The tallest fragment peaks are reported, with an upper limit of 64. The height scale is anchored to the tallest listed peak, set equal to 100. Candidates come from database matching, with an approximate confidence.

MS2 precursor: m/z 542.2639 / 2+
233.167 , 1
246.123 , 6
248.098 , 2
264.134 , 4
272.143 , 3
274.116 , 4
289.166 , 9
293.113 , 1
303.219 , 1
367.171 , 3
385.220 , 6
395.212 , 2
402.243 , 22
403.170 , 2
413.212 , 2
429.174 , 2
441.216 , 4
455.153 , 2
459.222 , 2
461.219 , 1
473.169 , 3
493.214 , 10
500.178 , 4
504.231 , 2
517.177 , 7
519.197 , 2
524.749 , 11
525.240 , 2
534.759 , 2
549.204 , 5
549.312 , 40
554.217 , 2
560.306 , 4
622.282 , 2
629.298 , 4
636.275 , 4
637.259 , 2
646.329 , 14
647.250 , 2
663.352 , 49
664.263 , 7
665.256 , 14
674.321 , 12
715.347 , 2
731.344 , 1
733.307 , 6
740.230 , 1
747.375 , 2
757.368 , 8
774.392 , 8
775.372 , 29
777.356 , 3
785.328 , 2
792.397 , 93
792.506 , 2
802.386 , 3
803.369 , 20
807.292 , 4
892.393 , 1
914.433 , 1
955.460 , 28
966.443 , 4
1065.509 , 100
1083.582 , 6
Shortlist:
1. QYENFINR (firm)
Modifications: none
Elemental formula: C48H70N14O15
Calculated monoisotopic mass: 1082.5145 Da
Explained intensity: 53%
Bond coverage: 5 of 7
Protein match: Periplakin (PPL, O60437)
Residues: 254-261
Protein's organism: Homo sapiens
Precursor neutral mass: 1082.513 Da
Order taken from the database: I6-R8
Fragment ions:
a2	264.134
b2-H2O	274.116
YE internal	293.113
y3-NH3	385.220
y3	402.243
y4	549.312
y5-NH3	646.329
y5	663.352
b5-H2O	664.263
b5-NH3	665.256
y6-H2O	774.392
y6-NH3	775.372
b6-H2O	777.356
y6	792.397
y7	955.460

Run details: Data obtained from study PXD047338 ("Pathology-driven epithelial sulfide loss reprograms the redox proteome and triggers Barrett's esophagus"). The sample was sourced from Homo sapiens. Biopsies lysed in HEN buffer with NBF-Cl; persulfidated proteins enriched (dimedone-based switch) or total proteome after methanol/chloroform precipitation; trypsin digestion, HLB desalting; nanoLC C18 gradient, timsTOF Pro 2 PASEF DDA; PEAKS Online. The sample: material: esophageal biopsy. Digestion enzyme: trypsin. MS/MS acquired on timsTOF Pro 2.